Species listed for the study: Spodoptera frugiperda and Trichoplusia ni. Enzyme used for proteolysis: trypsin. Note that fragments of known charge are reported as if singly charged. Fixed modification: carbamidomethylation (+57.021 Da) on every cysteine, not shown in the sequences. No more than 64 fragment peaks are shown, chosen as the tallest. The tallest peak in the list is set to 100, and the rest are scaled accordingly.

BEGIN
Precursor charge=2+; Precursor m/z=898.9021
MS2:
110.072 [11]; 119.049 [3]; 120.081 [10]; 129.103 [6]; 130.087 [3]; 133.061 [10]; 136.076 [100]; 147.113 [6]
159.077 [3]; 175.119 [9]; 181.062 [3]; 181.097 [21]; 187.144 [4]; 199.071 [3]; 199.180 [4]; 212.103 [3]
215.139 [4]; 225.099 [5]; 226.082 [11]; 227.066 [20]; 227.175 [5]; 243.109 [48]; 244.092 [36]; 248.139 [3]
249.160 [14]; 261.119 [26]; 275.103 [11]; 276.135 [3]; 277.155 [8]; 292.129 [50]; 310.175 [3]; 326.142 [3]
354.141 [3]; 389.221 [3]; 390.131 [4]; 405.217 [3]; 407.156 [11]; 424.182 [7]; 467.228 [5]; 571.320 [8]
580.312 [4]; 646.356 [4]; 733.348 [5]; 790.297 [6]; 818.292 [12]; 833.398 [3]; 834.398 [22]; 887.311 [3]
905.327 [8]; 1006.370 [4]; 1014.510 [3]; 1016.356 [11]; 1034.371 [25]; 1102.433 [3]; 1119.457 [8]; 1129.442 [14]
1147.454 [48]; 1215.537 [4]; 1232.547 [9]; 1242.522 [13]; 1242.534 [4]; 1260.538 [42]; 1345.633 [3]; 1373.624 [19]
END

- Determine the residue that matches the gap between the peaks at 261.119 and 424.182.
  The difference is 163.063, which corresponds to tyrosine (Y), residue mass 163.063.

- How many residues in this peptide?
  15 residues.

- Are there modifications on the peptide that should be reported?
  None to report.

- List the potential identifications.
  {"GTDDYEHSELLLYQN": "near certain"}

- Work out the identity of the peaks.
  133.061  y1 +N
261.119  y2 +Q
424.182  y3 +Y
159.077  b2 +GT
818.292  b7
905.327  b8 +S
1034.371  b9 +E
1147.454  b10 +L
1260.538  b11 +L
1373.624  b12 +L
243.109  y2-H2O
244.092  y2-NH3
407.156  y3-NH3
887.311  b8-H2O
1016.356  b9-H2O
1129.442  b10-H2O
1242.522  b11-H2O
790.297  a7
1006.370  a9
1119.457  a10
1232.547  a11
1345.633  a12
199.180  int. LL-CO
225.099  int. HS
227.175  int. LL
249.160  int. LY-CO
277.155  int. LY
292.129  int. YQ
354.141  int. EHS
467.228  int. HSEL
110.072  Imm-H
136.076  Imm-Y

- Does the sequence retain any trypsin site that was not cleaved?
  Zero.